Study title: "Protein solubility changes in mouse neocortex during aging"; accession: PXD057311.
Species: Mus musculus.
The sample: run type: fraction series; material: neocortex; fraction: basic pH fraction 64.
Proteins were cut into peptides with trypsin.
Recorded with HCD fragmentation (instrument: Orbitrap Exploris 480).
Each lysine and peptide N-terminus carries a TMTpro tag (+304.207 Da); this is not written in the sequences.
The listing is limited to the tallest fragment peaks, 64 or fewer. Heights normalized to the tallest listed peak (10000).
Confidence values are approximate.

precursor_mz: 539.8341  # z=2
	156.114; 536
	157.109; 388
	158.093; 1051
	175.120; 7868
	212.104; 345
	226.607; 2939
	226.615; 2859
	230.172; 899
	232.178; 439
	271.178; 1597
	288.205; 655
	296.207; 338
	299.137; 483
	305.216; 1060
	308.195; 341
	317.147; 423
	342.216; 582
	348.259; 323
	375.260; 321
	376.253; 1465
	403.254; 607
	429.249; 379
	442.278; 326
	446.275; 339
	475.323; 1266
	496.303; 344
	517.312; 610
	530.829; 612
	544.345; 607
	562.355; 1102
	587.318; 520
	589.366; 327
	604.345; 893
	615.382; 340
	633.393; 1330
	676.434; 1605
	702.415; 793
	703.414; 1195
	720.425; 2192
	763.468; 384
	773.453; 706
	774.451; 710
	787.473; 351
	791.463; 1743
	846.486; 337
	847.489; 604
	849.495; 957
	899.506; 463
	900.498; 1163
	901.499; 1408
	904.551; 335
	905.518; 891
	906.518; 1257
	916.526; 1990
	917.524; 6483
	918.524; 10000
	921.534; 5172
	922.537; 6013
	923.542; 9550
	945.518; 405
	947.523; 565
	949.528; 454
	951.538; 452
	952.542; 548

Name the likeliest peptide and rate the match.
1. AVSASALR: confident, 99%

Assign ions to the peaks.
175.12,y1
720.43,b5
791.46,b6
271.18,y2-NH3
376.25,b1
633.39,b4
475.32,b2
703.41,y7
562.36,b3
305.22,cleaved tag
158.09,y1-NH3
604.35,y6
702.42,b5-H2O
774.45,b6-H2O isotope
773.45,b6-H2O
288.21,y2
530.83,precursor-H2O 2+
517.31,y5
544.35,b3-H2O
342.22,y3-NH3
587.32,y6-NH3
317.15,internal-SASA
157.11,y1-H2O
763.47,a6
429.25,y4-NH3
615.38,b4-H2O
446.28,y4
904.55,b7
348.26,a1

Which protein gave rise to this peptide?
Spectrin beta chain (Sptbn2, Q68FG2), residues 589 to 596.